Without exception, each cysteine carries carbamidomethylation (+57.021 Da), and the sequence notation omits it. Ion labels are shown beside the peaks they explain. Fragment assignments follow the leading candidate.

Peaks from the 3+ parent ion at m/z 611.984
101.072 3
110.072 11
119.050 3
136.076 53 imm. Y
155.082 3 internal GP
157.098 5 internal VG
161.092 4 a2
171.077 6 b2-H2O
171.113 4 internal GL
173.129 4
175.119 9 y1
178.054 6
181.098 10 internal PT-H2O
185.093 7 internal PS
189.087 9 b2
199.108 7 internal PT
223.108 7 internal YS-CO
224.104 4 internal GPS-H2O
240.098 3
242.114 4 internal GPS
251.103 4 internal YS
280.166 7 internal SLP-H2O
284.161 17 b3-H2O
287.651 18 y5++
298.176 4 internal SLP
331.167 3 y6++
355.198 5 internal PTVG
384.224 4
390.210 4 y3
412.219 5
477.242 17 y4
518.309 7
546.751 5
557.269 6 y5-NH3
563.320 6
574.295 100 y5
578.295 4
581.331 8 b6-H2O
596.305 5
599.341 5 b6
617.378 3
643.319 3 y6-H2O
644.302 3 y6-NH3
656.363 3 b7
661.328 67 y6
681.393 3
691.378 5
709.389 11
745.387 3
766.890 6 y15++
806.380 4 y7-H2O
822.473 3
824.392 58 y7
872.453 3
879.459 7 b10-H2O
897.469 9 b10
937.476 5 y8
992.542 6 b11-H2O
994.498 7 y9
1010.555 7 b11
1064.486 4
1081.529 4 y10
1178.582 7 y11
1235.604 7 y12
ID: TSLPTVGPSGLYSPSTNR (confident, 99%)
Molecular formula: C79H128N22O28
Calculated mass: 1832.9268 Da
Bonds covered: 13 of 17
Taxon: Homo sapiens
Neutral mass: 1832.930 Da
Residues the ladder does not order: T1-S2, P4-V6, T16-N17

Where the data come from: Biological source: Homo sapiens. Conditions of this sample: strain: U2OS; material: cells; method: Q Exactive HF; fraction: F2. Digestion was done with trypsin. Precursor fragmentation: HCD.